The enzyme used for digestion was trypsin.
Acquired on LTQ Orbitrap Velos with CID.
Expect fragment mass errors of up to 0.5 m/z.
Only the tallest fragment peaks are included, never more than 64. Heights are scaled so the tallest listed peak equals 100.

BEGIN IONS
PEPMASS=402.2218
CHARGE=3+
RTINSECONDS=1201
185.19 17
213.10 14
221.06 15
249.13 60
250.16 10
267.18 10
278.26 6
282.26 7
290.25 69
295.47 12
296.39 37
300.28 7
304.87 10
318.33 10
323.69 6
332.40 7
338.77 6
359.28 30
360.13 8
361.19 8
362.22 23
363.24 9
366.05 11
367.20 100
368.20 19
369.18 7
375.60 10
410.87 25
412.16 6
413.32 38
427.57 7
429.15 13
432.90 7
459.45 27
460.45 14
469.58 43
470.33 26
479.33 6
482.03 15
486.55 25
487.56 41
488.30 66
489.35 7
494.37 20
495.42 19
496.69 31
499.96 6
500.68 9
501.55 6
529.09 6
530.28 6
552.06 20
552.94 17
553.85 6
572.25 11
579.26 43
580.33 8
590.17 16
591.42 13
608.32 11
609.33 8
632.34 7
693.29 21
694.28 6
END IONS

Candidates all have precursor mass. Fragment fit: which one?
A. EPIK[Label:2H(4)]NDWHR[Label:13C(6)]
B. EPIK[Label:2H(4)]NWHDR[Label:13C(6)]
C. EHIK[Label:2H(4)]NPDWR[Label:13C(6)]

C

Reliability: 99%
Annotation: [(367.20, "y2"), (290.25, "y4++"), (249.13, "b2-H2O"), (579.26, "y4"), (469.58, "y7++"), (413.32, "y6++"), (359.28, "y8+++"), (410.87, "b7-H2O++"), (362.22, "b6++ or b3-H2O"), (693.29, "y5"), (368.20, "y2 iso1"), (482.03, "y3"), (267.18, "b2"), (580.33, "y4 iso1"), (694.28, "y5 iso1")]